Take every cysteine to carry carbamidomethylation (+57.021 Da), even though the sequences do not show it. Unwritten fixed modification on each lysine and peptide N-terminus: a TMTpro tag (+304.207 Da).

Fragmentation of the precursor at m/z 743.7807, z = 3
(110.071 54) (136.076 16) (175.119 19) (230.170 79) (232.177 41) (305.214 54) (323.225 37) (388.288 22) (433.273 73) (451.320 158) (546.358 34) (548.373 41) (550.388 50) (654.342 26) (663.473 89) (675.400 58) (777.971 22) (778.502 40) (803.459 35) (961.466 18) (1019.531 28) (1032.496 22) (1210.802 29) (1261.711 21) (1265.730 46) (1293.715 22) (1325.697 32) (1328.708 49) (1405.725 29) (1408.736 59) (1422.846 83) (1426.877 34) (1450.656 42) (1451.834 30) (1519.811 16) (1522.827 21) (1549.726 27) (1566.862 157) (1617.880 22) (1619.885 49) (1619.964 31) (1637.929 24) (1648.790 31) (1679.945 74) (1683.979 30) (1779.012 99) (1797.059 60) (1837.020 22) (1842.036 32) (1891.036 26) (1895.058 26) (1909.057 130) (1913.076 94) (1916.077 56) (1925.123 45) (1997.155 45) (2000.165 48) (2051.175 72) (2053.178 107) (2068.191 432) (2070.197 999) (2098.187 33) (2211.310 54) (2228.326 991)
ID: QLEQSEKDLVK, very high, 99%
Modified residues: only the fixed ones
Calculated monoisotopic mass: 2228.3198 Da
Intensity explained: 22%
Bonds covered: 9 of 10
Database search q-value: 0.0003
Order not fixed by the main ion series: S5-E6
Peak assignments:
451.320 y1
550.388 y2
663.473 y3
778.502 y4
1210.802 y5
1426.877 y7
777.971 y8^2
1683.979 y9
1797.059 y10
433.273 b1
546.358 b2
675.400 b3
803.459 b4
1019.531 b6
1451.834 b7
1566.862 b8
1679.945 b9
1779.012 b10
305.214 whole tag

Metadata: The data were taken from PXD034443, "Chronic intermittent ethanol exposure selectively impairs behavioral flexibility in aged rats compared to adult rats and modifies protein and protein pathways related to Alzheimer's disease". Species of origin: Rattus norvegicus. Sample conditions: material: hippocampus; time: aged (70 weeks old at start); tmt mix: ethanol gavage and water gavage rats; fraction: 2. Digested with trypsin. Acquisition was done on Q Exactive HF.